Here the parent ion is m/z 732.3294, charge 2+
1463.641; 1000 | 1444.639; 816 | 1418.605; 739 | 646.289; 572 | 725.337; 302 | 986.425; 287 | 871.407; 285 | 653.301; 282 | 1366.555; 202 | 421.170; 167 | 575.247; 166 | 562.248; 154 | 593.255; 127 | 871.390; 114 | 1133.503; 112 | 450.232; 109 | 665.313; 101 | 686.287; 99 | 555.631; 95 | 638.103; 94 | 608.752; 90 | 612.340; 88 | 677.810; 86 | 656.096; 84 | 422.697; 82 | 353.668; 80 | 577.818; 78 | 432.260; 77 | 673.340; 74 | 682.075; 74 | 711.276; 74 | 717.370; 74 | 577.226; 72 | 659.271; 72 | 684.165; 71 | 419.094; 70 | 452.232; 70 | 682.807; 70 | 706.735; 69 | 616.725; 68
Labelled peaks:
mz,ion
653.301,y5
871.407,y7 +FA
986.425,y8 +D
1133.503,y9 +F
646.289,y11++ +TG
593.255,b6
353.668,y6-H2O++
575.247,b6-H2O
421.170,TGFD internal
Peptide call: TATGFDFASNYNR, 0.99
Elemental formula: C64H90N18O22
Precursor error: -2.4 ppm
Bond coverage: 5 of 12
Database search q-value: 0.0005
Neutral mass: 1462.644 Da
Order taken from the database: T1-A2, T3-G4, F7-A8, S9-R13

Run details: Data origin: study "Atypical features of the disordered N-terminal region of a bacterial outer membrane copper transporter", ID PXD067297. The sample under study is from Caulobacter vibrioides NA1000. Recorded for this sample: strain: NA1000; medium: PYE. The enzyme used for digestion was trypsin. Mass spectrometer used: timsTOF Pro.